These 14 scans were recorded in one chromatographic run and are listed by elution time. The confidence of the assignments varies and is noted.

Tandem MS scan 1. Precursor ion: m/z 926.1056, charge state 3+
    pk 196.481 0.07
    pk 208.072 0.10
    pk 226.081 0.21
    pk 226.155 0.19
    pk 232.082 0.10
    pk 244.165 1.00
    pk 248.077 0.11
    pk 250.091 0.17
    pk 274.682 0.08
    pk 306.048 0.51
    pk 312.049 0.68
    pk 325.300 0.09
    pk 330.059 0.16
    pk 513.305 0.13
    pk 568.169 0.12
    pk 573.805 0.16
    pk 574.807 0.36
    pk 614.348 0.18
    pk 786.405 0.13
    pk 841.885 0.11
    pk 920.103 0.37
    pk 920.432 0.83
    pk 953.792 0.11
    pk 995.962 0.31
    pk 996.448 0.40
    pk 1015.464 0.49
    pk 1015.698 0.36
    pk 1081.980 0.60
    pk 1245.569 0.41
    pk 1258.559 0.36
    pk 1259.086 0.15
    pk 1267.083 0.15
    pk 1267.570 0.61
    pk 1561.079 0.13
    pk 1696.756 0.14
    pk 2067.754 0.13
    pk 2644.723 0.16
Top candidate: GQRRPGQPGQQGQQQEDDGDTPATPK
Confidence: possible
Annotation: [(244.17, "y2"), (513.31, "y5"), (614.35, "y6"), (786.41, "y8"), (995.96, "b18^2"), (1081.98, "b20^2"), (1267.08, "b24^2"), (226.16, "y2-H2O"), (1696.76, "y16-H2O"), (1015.46, "b19-H2O^2"), (1258.56, "b24-NH3^2"), (920.10, "prec-H2O^3"), (920.43, "prec-NH3^3")]

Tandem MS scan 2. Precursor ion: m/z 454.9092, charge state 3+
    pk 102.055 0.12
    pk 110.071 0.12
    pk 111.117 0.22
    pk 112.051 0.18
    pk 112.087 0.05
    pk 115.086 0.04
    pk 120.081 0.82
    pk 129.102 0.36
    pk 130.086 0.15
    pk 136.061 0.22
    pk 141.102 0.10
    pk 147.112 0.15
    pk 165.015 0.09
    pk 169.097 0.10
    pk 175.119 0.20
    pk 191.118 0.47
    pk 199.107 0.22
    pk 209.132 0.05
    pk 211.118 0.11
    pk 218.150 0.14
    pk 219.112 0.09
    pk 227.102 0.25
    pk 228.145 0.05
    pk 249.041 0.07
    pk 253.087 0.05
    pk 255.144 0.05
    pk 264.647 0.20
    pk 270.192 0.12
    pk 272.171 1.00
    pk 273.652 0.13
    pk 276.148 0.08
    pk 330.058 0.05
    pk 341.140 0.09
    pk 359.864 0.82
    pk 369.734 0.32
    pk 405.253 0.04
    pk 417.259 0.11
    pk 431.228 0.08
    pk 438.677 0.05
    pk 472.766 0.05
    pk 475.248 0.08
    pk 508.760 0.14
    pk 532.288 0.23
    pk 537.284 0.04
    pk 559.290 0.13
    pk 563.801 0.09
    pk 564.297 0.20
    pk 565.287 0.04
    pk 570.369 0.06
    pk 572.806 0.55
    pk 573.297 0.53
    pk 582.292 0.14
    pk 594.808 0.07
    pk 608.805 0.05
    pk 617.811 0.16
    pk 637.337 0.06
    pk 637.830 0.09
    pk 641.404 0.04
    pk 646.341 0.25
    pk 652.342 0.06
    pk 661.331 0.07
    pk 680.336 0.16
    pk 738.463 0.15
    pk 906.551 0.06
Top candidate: AFAERVERGEAK
Confidence: confident
Annotation: [(147.11, "y1"), (218.15, "y2"), (472.77, "y8^2"), (537.28, "y9^2"), (572.81, "y10^2"), (646.34, "y11^2"), (431.23, "y11^3"), (219.11, "b2"), (608.81, "b11^2"), (129.10, "y1-H2O"), (130.09, "y1-NH3"), (563.80, "y10-H2O^2"), (564.30, "y10-NH3^2"), (637.34, "y11-H2O^2"), (637.83, "y11-NH3^2"), (191.12, "a2"), (102.06, "E immonium"), (112.09, "R-NH3 immonium"), (120.08, "F immonium")]
Probable co-eluting peptide: ARPEPEPEPAPAAKPVR, charge 4, m/z 453.75; its peaks: y1 175.12, b2 228.15, y5 570.37, y6 641.40, b6 680.34, y7 738.46, y9 906.55

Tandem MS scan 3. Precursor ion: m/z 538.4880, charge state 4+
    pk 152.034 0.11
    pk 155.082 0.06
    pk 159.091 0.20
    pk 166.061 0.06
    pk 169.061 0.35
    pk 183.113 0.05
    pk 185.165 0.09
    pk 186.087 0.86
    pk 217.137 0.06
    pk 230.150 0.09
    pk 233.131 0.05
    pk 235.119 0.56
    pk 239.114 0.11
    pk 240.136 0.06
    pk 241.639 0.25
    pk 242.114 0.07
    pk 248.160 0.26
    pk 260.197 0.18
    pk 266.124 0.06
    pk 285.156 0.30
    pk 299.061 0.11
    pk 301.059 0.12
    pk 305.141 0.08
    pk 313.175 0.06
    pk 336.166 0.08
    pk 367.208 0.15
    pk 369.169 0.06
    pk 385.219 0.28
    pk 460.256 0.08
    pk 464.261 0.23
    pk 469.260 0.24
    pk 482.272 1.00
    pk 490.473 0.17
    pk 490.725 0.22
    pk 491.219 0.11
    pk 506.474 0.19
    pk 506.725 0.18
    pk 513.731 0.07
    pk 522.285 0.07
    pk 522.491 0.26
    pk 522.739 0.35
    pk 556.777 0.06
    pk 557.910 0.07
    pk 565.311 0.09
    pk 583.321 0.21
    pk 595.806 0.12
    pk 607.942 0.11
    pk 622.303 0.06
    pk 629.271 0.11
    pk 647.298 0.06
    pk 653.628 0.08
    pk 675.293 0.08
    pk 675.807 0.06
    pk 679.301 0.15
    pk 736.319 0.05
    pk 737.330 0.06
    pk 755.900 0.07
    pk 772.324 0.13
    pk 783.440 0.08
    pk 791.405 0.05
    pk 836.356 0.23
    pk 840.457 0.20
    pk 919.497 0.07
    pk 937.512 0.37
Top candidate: GAHAREDFSDRNDAEWM(ox)K
Confidence: probable
Annotation: [(305.14, "y4^2"), (629.27, "y15^3"), (506.47, "y16^4"), (266.12, "b3"), (622.30, "b6"), (737.33, "b7"), (369.17, "b7^2"), (736.32, "b13^2"), (491.22, "b13^3"), (836.36, "b15^2"), (557.91, "b15^3"), (230.15, "y2-CH4SO"), (522.49, "prec-CH4SO^4"), (159.09, "W immonium"), (506.73, "y16^4+i"), (522.74, "prec-CH4SO^4+i")]

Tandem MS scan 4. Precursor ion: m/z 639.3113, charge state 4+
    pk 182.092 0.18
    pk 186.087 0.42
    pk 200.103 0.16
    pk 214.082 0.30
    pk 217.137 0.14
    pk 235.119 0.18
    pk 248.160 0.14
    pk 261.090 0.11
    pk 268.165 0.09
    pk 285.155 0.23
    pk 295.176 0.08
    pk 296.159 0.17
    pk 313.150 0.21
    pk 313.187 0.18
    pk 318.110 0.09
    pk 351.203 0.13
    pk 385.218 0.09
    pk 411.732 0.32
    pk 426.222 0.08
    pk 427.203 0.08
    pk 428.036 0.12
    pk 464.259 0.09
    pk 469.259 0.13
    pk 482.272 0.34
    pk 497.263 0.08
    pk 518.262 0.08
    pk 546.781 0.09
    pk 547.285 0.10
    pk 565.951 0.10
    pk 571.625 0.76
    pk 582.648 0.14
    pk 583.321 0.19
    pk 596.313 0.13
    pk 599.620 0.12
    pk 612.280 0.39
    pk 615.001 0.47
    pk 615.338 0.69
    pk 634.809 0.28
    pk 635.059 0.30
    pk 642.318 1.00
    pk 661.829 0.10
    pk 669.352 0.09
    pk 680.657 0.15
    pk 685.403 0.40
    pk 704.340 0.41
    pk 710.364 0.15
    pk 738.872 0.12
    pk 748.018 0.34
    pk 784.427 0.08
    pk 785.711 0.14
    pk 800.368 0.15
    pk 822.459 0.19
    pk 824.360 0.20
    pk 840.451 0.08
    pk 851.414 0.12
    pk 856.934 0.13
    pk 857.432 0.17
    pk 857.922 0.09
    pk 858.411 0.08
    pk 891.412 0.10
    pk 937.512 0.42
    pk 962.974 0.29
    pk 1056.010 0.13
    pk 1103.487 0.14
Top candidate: QAIMADPDWRGGAYAEHGVRPEK
Confidence: probable
Annotation: [(685.40, "y6"), (822.46, "y7"), (411.73, "y7^2"), (856.93, "y15^2"), (571.63, "y15^3"), (962.97, "y17^2"), (642.32, "y17^3"), (680.66, "y18^3"), (1056.01, "y19^2"), (704.34, "y19^3"), (748.02, "y20^3"), (785.71, "y21^3"), (200.10, "b2"), (313.19, "b3"), (182.09, "b2-H2O"), (295.18, "b3-H2O"), (296.16, "b3-NH3"), (427.20, "b4-NH3"), (612.28, "b6-H2O"), (824.36, "b8-H2O"), (634.81, "prec-H2O^4"), (635.06, "prec-NH3^4"), (186.09, "internal GGA"), (318.11, "internal MAD"), (482.27, "internal VRPE"), (857.43, "y15^2+i")]

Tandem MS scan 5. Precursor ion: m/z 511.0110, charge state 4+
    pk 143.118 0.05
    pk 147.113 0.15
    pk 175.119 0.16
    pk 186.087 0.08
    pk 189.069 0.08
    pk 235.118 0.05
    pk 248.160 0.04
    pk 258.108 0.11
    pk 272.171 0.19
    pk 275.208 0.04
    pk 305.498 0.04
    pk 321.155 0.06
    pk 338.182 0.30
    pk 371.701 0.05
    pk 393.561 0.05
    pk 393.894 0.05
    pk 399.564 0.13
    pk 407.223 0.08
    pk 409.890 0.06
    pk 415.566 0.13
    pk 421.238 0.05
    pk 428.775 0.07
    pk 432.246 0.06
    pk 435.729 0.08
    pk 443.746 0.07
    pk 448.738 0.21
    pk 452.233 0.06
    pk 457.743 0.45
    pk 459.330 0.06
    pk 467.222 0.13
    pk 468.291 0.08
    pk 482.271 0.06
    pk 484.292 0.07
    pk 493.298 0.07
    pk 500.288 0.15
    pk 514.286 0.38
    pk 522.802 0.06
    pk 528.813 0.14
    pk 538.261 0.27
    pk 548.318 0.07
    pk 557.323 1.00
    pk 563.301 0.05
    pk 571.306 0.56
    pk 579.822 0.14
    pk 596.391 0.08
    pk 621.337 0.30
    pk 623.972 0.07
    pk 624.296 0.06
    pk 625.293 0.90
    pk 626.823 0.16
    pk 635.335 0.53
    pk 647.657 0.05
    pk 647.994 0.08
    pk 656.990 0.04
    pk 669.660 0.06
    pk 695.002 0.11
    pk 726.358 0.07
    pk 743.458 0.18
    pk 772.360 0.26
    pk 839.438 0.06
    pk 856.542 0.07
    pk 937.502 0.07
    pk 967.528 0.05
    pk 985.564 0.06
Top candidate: RDRVSQATLNQFSAEYR
Confidence: confident
Annotation: [(175.12, "y1"), (338.18, "y2"), (467.22, "y3"), (538.26, "y4"), (625.29, "y5"), (772.36, "y6"), (371.70, "b6^2"), (407.22, "b7^2"), (457.74, "b8^2"), (305.50, "b8^3"), (514.29, "b9^2"), (571.31, "b10^2"), (635.34, "b11^2"), (321.16, "y2-NH3"), (448.74, "b8-H2O^2"), (626.82, "b11-NH3^2")]

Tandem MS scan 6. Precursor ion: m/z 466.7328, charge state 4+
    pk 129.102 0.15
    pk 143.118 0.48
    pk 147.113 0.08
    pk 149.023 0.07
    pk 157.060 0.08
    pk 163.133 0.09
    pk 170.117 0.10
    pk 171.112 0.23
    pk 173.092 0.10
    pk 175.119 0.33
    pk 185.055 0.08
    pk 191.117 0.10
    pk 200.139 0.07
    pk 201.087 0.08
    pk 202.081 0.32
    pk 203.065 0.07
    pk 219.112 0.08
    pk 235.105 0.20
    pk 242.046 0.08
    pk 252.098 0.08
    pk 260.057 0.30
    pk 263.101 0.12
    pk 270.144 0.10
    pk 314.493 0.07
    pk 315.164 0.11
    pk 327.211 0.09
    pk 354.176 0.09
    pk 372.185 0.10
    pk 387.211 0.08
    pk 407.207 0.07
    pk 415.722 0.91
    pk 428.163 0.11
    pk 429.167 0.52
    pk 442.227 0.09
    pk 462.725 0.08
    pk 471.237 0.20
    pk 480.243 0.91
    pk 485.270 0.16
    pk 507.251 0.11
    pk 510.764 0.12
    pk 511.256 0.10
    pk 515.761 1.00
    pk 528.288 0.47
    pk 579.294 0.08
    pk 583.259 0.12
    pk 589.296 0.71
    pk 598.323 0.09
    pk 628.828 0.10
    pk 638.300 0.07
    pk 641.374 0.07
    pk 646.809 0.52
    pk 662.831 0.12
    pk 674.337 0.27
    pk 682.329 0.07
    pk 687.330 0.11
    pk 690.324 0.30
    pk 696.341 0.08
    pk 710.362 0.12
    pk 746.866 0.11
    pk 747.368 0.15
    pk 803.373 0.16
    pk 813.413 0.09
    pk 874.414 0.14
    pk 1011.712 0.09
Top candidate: unidentified

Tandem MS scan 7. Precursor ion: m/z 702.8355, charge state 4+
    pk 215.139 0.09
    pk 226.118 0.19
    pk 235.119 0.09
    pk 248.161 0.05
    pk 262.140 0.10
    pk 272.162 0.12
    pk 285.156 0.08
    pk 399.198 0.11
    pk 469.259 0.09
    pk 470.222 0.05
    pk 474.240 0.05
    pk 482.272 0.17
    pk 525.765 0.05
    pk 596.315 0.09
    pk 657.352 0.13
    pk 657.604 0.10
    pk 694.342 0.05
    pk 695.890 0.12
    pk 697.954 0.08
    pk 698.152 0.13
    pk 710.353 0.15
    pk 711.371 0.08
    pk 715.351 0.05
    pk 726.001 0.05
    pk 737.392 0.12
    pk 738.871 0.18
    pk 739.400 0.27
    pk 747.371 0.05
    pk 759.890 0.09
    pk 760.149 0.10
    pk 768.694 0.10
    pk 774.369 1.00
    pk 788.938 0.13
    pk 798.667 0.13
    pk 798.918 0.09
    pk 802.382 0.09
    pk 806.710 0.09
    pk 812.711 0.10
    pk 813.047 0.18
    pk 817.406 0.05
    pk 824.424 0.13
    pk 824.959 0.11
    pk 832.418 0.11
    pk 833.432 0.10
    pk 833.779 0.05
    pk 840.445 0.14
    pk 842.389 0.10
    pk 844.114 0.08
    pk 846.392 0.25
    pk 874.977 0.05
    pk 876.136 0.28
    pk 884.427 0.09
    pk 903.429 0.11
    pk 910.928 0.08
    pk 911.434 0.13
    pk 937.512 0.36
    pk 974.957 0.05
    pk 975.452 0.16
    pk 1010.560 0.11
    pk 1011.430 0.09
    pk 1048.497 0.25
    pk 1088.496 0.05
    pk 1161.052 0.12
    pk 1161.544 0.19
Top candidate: TGITDPQFQHQMSREEWPQLHDK
Confidence: probable
Annotation: [(262.14, "y2"), (399.20, "y3"), (737.39, "y6"), (910.93, "y14^2"), (974.96, "y15^2"), (1048.50, "y16^2"), (1161.05, "y18^2"), (774.37, "y18^3"), (812.71, "y19^3"), (846.39, "y20^3"), (272.16, "b3"), (470.22, "b5-H2O"), (813.05, "y19^3+i"), (911.43, "y14^2+i"), (1161.54, "y18^2+i")]

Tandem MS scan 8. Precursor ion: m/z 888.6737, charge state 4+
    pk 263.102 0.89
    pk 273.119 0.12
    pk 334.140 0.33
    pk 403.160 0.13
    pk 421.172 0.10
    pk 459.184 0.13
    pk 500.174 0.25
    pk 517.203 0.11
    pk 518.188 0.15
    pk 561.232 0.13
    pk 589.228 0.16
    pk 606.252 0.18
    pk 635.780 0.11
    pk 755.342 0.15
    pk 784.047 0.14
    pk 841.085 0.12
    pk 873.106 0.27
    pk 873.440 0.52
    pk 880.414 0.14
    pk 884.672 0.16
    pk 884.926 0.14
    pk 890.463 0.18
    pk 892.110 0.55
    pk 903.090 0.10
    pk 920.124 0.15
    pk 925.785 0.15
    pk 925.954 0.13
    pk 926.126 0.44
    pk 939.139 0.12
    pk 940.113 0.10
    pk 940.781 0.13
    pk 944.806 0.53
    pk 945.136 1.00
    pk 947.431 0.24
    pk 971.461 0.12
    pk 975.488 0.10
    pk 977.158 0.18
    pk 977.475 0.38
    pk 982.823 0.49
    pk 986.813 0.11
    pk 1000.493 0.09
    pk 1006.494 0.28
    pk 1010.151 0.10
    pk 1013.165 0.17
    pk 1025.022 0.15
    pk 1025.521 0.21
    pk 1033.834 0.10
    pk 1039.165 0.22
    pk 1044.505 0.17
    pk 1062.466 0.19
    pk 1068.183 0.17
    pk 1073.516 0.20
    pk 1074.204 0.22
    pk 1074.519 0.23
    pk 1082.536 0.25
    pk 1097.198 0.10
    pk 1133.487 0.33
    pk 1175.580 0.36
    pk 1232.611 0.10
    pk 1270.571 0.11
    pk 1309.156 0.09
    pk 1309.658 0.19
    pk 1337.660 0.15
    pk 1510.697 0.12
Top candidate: FDASNANGTGPGLWDVVGRKPAAHADFNYSTGMK
Confidence: confident
Annotation: [(947.43, "y8"), (1062.47, "y9"), (1133.49, "y10"), (635.78, "y11^2"), (755.34, "y14^2"), (925.95, "y17^2"), (975.49, "y18^2"), (1025.02, "y19^2"), (1082.54, "y20^2"), (1175.58, "y21^2"), (784.05, "y21^3"), (1309.16, "y24^2"), (873.11, "y24^3"), (1337.66, "y25^2"), (892.11, "y25^3"), (925.79, "y26^3"), (944.81, "y27^3"), (982.82, "y28^3"), (1006.49, "y29^3"), (1044.51, "y30^3"), (1073.52, "y31^3"), (1097.20, "y32^3"), (263.10, "b2"), (334.14, "b3"), (421.17, "b4"), (606.25, "b6"), (403.16, "b4-H2O"), (517.20, "b5-H2O"), (518.19, "b5-NH3"), (589.23, "b6-NH3"), (273.12, "internal ASN"), (873.44, "y24^3+i"), (926.13, "y26^3+i"), (945.14, "y27^3+i"), (1025.52, "y19^2+i"), (1309.66, "y24^2+i")]

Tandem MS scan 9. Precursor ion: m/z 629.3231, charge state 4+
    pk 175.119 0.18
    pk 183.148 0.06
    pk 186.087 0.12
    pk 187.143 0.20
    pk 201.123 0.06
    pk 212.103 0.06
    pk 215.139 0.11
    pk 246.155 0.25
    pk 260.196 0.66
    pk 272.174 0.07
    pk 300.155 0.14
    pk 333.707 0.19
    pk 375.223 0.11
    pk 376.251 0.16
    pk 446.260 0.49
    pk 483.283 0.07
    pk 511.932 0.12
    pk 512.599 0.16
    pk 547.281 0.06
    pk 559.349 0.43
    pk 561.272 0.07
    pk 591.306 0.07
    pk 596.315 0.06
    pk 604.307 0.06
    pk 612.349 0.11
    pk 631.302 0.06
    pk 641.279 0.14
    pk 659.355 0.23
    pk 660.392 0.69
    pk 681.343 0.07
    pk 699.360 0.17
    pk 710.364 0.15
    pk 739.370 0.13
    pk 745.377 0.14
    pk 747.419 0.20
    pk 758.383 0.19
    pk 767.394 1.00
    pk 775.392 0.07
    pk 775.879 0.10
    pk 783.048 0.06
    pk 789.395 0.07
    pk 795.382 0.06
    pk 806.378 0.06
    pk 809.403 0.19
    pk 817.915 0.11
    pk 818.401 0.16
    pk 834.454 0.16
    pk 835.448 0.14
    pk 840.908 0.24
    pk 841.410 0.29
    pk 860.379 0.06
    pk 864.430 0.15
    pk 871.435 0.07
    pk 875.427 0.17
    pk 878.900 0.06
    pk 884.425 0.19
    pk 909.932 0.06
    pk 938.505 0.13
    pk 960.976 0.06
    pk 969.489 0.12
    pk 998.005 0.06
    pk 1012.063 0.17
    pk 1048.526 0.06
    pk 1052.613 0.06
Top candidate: LWRLPLNASHETDM(ox)SSTIADLK
Confidence: probable
Annotation: [(260.20, "y2"), (375.22, "y3"), (446.26, "y4"), (559.35, "y5"), (660.39, "y6"), (747.42, "y7"), (834.45, "y8"), (333.71, "b5^2"), (659.36, "b11^2"), (767.39, "b13^2"), (511.93, "b13^3"), (840.91, "b14^2"), (884.43, "b15^2"), (758.38, "b13-H2O^2"), (875.43, "b15-H2O^2"), (272.17, "a2"), (186.09, "internal NA"), (187.14, "internal TI-CO"), (215.14, "internal TI"), (300.16, "internal IAD"), (841.41, "b14^2+i")]

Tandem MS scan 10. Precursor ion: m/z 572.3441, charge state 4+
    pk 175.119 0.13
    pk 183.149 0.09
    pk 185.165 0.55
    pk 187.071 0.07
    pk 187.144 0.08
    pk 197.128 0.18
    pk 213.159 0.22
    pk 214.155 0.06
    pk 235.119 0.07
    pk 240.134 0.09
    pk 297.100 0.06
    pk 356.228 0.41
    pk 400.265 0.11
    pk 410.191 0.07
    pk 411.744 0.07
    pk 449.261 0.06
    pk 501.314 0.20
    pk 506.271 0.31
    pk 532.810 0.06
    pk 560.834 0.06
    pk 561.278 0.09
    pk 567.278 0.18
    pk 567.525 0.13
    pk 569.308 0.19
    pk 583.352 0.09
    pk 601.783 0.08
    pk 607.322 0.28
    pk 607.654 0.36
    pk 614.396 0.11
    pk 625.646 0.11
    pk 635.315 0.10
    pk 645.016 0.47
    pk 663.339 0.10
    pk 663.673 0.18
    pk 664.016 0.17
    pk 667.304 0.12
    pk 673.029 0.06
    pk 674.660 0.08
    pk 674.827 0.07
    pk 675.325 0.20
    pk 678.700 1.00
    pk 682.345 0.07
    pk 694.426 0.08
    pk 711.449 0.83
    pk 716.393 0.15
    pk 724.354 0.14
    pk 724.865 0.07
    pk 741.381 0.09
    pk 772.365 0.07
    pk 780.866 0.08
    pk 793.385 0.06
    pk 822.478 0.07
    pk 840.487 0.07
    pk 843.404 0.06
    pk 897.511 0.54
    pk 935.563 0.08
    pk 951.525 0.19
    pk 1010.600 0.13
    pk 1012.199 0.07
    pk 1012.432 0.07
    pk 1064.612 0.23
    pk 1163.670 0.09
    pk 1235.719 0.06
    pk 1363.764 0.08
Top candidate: IVEGAIVRDPILIGEPITPRK
Confidence: confident
Annotation: [(400.27, "y3"), (501.31, "y4"), (614.40, "y5"), (711.45, "y6"), (356.23, "y6^2"), (840.49, "y7"), (897.51, "y8"), (449.26, "y8^2"), (1010.60, "y9"), (213.16, "b2"), (1163.67, "b11"), (694.43, "y6-NH3"), (822.48, "y7-H2O"), (411.74, "y7-H2O^2"), (935.56, "y17-H2O^2"), (185.17, "a2")]

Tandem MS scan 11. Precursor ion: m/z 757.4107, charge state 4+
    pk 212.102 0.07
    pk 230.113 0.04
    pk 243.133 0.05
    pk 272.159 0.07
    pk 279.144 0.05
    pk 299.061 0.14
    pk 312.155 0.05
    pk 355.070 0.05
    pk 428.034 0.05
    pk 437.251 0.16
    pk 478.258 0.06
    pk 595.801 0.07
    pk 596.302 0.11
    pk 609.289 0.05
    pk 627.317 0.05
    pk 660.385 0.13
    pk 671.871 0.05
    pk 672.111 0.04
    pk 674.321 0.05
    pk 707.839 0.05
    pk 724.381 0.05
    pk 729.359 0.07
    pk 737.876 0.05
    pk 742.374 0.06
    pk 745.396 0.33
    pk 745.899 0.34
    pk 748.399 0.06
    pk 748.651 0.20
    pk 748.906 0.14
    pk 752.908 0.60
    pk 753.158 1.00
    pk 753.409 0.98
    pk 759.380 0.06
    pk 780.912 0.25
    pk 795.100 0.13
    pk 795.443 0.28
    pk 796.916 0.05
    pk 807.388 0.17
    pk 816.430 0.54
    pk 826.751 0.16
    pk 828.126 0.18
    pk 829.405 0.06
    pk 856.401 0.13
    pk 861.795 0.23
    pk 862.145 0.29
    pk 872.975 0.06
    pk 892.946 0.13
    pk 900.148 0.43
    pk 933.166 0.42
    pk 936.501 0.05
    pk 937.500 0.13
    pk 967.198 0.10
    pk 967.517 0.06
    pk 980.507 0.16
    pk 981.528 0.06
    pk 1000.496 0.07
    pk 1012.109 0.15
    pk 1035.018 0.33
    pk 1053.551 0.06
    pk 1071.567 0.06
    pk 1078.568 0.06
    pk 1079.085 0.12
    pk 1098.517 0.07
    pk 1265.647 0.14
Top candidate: QTVDTVARPVSGAIAAPGRWTGLGLDYVR
Confidence: probable
Annotation: [(437.25, "y3"), (745.40, "y13^2"), (780.91, "y14^2"), (816.43, "y15^2"), (872.98, "y16^2"), (980.51, "y19^2"), (1078.57, "y21^2"), (795.10, "y23^3"), (828.13, "y24^3"), (861.80, "y25^3"), (900.15, "y26^3"), (933.17, "y27^3"), (230.11, "b2"), (212.10, "b2-H2O"), (312.16, "b3-NH3"), (1265.65, "b13-NH3"), (752.91, "prec-H2O^4"), (753.16, "prec-NH3^4"), (272.16, "internal TVA"), (745.90, "y13^2+i"), (753.41, "prec-NH3^4+i")]

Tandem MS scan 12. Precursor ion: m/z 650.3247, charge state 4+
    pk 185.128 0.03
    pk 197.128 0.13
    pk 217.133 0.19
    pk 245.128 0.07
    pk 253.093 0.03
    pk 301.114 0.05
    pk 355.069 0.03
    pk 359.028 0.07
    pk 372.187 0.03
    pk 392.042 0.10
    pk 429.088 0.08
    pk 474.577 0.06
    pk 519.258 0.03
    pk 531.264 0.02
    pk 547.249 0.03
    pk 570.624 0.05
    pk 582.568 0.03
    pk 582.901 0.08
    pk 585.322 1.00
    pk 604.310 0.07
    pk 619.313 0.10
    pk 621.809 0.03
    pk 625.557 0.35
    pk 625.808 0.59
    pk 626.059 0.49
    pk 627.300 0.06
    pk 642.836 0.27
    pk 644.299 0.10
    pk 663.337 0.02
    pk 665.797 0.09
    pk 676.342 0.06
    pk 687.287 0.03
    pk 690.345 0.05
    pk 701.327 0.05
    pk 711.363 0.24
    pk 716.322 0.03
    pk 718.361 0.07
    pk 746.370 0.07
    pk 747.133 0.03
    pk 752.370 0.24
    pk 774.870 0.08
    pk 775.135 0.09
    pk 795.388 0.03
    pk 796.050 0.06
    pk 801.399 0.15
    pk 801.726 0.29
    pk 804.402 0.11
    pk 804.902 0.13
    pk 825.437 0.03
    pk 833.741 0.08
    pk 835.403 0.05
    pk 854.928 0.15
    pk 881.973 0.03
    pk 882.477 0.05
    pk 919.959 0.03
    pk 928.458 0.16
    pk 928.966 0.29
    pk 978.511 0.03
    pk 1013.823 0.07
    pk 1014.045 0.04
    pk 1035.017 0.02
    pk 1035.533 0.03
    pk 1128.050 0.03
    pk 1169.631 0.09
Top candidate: VPFGENVFTWHDPAALVGGGESRR
Confidence: confident
Annotation: [(604.31, "y5"), (718.36, "y7"), (1169.63, "y12"), (585.32, "y12^2"), (642.84, "y13^2"), (711.36, "y14^2"), (474.58, "y14^3"), (804.40, "y15^2"), (854.93, "y16^2"), (928.46, "y17^2"), (619.31, "y17^3"), (1035.02, "y19^2"), (690.35, "y19^3"), (1128.05, "y21^2"), (752.37, "y21^3"), (801.40, "y22^3"), (833.74, "y23^3"), (625.56, "y23^4"), (197.13, "b2"), (644.30, "b6"), (701.33, "y7-NH3"), (795.39, "y15-H2O^2"), (919.96, "y17-NH3^2"), (185.13, "internal AL"), (217.13, "internal PF-CO"), (245.13, "internal PF"), (253.09, "internal HD"), (301.11, "internal GEN"), (625.81, "y23^4+i"), (626.06, "y23^4+2i"), (801.73, "y22^3+i"), (804.90, "y15^2+i"), (928.97, "y17^2+i")]

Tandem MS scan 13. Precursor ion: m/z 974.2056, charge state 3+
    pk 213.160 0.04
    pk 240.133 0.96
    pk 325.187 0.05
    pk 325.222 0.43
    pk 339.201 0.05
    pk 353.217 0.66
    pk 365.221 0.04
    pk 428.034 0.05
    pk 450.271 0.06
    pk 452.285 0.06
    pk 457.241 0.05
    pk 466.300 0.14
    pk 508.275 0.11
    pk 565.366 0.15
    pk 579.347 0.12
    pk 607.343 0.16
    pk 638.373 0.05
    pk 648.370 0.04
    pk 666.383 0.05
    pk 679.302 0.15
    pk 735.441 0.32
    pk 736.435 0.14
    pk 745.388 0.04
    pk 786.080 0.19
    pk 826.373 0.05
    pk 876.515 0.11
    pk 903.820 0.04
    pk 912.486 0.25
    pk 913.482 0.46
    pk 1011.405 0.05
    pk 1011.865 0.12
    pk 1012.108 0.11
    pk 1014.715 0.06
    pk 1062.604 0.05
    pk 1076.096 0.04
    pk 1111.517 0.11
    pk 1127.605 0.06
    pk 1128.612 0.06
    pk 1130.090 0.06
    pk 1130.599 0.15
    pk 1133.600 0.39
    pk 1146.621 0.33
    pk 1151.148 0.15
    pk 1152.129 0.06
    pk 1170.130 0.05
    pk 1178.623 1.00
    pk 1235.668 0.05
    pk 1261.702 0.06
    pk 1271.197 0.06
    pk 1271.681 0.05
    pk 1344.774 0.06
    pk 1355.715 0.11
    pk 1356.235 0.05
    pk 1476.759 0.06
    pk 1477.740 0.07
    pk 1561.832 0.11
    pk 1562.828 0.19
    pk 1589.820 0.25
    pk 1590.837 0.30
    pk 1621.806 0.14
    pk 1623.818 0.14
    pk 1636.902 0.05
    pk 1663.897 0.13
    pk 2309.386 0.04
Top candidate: IVPAALPPLAEVKPQLTAVWFGQEM(ox)AK
Confidence: probable
Annotation: [(679.30, "y6"), (826.37, "y7"), (1111.52, "y9"), (1621.81, "y14"), (1130.09, "y20^2"), (1178.62, "y21^2"), (213.16, "b2"), (452.29, "b5"), (565.37, "b6"), (1146.62, "y21-CH4SO^2"), (1130.60, "y20^2+i")]

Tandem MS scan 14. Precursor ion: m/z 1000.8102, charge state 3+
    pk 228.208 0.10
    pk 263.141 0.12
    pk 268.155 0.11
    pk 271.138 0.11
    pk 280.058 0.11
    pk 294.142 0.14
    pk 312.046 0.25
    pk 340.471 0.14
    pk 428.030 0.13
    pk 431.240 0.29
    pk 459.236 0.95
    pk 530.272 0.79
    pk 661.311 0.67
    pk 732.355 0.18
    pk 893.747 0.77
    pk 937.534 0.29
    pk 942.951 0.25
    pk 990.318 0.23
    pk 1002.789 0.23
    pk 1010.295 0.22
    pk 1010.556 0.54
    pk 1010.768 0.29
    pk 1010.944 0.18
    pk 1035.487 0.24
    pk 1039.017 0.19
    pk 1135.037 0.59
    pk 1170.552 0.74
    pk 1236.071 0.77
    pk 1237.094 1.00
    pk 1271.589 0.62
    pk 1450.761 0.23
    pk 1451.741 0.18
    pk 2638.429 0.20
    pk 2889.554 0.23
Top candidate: (pyro)-QPIHAMAGAAADMLMQGVEREEGAPPPSR
Confidence: possible
Annotation: [(1035.49, "y19^2"), (1135.04, "y22^2"), (1170.55, "y23^2"), (1236.07, "y24^2"), (1271.59, "y25^2"), (893.75, "y26^3"), (459.24, "b4"), (530.27, "b5"), (661.31, "b6"), (732.36, "b7"), (268.16, "y5-H2O^2"), (431.24, "a4"), (271.14, "internal AGAA")]

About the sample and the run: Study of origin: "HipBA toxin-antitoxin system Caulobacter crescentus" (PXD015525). The origin of the sample is Caulobacter vibrioides NA1000. Conditions of this sample: strain: NA1000; material: cells; genotype: wild type; time: exponential phase; medium: PYE; extract: SCX fraction, IMAC phosphopeptide enrichment. enzyme=trypsin. Instrument used: Q Exactive. Fragmentation used: HCD.